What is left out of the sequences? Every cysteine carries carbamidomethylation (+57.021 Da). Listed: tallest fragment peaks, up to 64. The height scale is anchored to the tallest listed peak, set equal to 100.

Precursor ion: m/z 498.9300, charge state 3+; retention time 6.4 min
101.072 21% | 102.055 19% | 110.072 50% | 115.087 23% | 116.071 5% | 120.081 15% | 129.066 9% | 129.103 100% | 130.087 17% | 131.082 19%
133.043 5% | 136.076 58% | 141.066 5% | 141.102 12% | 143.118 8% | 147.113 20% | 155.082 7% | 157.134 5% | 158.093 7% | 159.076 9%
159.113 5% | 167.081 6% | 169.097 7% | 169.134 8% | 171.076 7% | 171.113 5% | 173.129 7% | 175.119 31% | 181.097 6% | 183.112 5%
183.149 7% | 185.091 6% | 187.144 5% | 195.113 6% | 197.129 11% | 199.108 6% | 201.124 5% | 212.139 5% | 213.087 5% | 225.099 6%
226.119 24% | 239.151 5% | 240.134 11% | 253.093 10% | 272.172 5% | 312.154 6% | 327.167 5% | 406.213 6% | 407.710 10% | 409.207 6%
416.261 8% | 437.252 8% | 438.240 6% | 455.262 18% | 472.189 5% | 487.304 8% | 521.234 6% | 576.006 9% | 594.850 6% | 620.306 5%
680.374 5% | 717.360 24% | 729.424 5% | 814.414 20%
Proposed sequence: KQPTPQPPVDCVK as its M+1 isotope
Estimated probability: 0.90
Modified residues: only the fixed ones
Chemical formula: C65H108N18O20S
Bond coverage: 6 of 12
Taxon: Homo sapiens
Precursor neutral mass: 1493.768 Da (M+1 peak)
Order not shown by the fragments: K1-T4, P5-Q6, V9-D10, C11-V12
Identified fragments: 147.113 [y1 +K], 406.213 [y3 +CV], 620.306 [y5 +VD], 717.360 [y6 +P], 814.414 [y7 +P], 407.710 [y7^2+], 455.262 [b4], 680.374 [b6 +PQ], 129.103 [y1-H2O], 130.087 [y1-NH3], 239.151 [b2-H2O], 240.134 [b2-NH3], 169.097 [b3-NH3^2+], 437.252 [b4-H2O], 438.240 [b4-NH3], 312.154 [int PVD], 327.167 [int QPT], 409.207 [int PPVD], 472.189 [int PVDC], 101.072 [imm(Q)], 133.043 [imm(C(cam))]

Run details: Source organism: Homo sapiens. Proteolytic enzyme: trypsin. Fragmentation used: HCD.